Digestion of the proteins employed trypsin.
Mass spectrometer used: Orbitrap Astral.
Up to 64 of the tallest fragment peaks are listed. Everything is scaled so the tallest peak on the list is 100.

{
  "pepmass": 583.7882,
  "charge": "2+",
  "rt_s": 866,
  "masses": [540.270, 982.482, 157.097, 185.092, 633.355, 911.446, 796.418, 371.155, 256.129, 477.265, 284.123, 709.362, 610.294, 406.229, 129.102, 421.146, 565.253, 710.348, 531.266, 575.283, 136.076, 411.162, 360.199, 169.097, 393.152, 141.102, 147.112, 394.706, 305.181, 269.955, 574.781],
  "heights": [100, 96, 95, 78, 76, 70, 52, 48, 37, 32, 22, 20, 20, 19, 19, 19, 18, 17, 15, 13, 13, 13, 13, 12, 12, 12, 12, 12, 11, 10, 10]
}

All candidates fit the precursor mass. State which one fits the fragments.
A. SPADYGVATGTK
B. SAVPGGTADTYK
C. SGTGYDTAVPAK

A; SPADYGVATGTK. The number of matched b and y ions is 12 for A, 2 for B and 2 for C.

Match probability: 99%
Peak annotations: y11^2+ 540.270 | y10 982.482 | a2 157.097 | b2 185.092 | y7 633.355 | y9 911.446 | y8 796.418 | b4 371.155 | b3 256.129 | y5 477.265 | PAD internal 284.123 | y4 406.229 | y1-H2O 129.102 | y11-H2O^2+ 531.266 | prec-H2O^2+ M+1 575.283 | immonium Y 136.076 | PA internal 169.097 | PA-CO internal 141.102 | y1 147.112 | y3 305.181 | prec-H2O^2+ 574.781